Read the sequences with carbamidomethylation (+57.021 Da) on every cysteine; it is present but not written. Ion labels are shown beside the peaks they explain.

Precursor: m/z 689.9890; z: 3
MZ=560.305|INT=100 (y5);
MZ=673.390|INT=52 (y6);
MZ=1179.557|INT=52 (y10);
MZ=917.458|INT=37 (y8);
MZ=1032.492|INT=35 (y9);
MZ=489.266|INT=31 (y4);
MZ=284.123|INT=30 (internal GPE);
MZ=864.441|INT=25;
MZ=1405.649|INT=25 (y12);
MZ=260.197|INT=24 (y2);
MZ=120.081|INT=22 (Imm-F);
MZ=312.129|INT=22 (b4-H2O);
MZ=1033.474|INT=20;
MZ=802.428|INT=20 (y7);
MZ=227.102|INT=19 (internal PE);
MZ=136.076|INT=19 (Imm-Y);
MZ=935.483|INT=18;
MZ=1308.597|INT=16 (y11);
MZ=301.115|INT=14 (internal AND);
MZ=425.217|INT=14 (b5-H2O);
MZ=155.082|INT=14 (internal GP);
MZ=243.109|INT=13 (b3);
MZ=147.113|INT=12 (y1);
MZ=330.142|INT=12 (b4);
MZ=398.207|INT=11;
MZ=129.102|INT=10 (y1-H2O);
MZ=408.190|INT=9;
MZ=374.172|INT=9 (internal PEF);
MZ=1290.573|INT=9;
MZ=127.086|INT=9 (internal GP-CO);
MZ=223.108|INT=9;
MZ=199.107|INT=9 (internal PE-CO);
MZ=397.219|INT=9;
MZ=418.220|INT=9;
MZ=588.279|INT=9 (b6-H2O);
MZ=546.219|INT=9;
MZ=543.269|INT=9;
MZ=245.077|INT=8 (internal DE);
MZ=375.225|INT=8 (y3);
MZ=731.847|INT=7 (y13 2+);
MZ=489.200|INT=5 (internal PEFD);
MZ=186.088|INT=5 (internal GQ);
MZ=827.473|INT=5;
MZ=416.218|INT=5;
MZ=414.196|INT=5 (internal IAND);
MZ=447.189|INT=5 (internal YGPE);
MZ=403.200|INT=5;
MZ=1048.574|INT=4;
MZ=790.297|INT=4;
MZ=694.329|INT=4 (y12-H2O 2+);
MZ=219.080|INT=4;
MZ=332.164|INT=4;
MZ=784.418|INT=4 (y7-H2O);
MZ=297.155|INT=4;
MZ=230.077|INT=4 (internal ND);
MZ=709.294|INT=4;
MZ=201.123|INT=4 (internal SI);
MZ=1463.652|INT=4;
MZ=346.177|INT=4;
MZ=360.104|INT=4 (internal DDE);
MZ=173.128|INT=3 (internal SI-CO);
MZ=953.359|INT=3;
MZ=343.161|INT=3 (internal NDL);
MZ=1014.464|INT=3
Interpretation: GGQSIYGPEFDDEIANDLK
ID confidence: almost certain
Modified residues: none; Chemical formula: C90H134N22O34; Mass error: +0.9 ppm; Share of listed intensity explained: 79%; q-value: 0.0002; From protein: Peptidyl-prolyl cis-trans isomerase (LOC113508765, A0A7E5X370); Residues whose order the peaks leave open: G1-Q3, I5-Y6

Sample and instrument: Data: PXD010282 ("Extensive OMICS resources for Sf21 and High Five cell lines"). Organisms in this study: Spodoptera frugiperda and Trichoplusia ni. The sample: strain: High Five; material: cells; extract: tryptic peptides, high pH reversed-phase prefractionated; method: MaxQuant Andromeda peak list, HCD FTMS. The protein sample was treated with trypsin for digestion. Processing: isotope clusters collapsed and converted to charge 1; other peaks left as measured.